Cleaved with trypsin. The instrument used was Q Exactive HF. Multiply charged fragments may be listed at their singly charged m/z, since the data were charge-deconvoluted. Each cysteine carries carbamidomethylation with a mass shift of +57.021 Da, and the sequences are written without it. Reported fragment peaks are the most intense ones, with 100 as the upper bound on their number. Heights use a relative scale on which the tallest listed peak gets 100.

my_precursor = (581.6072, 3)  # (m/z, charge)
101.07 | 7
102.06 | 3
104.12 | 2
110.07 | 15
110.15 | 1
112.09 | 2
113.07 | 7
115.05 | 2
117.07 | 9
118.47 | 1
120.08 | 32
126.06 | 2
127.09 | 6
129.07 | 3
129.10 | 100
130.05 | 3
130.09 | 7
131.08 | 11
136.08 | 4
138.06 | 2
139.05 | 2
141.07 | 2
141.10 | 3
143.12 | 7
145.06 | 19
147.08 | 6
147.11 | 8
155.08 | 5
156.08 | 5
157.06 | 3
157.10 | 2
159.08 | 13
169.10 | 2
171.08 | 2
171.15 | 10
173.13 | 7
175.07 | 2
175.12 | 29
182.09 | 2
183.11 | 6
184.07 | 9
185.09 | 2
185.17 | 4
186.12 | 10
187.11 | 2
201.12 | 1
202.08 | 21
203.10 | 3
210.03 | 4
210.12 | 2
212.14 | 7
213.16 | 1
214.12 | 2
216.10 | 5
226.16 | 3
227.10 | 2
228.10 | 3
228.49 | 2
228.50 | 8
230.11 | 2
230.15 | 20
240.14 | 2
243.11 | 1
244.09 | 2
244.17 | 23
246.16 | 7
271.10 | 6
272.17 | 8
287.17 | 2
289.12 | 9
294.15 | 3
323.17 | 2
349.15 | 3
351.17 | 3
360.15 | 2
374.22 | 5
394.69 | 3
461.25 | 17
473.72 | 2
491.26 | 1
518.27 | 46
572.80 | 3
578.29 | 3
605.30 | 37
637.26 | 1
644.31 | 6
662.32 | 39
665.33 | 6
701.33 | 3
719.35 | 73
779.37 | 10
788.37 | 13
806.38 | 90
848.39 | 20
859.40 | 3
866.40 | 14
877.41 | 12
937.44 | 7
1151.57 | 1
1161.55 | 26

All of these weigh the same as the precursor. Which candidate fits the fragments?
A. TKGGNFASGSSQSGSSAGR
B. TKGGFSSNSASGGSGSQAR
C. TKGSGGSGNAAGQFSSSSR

The answer is TKGGFSSNSASGGSGSQAR, option B.

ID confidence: 0.98
Identified fragments: 175.12 = y1; 246.16 = y2; 374.22 = y3; 461.25 = y4; 518.27 = y5; 605.30 = y6; 662.32 = y7; 719.35 = y8; 806.38 = y9; 877.41 = y10; 230.15 = b2; 287.17 = b3; 491.26 = b5; 578.29 = b6; 665.33 = b7; 779.37 = b8; 866.40 = b9; 937.44 = b10; 294.15 = y6-H2O++; 644.31 = y7-H2O; 701.33 = y8-H2O; 351.17 = y8-H2O++; 788.37 = y9-H2O; 394.69 = y9-H2O++; 859.40 = y10-H2O; 473.72 = y11-H2O++; 212.14 = b2-H2O; 848.39 = b9-H2O; 115.05 = int. GG; 117.07 = int. SG-CO; 131.08 = int. SA-CO; 141.07 = int. SA-H2O; 145.06 = int. SG; 147.08 = int. SS-CO; 157.06 = int. SS-H2O; 159.08 = int. SA; 175.07 = int. SS; 184.07 = int. SN-H2O; 186.12 = int. KG; 202.08 = int. SN; 216.10 = int. SQ; 271.10 = int. SSN-H2O; 289.12 = int. SSN; 349.15 = int. GGFS; 360.15 = int. SNSA; 101.07 = Q immonium; 112.09 = R-NH3 immonium; 120.08 = F immonium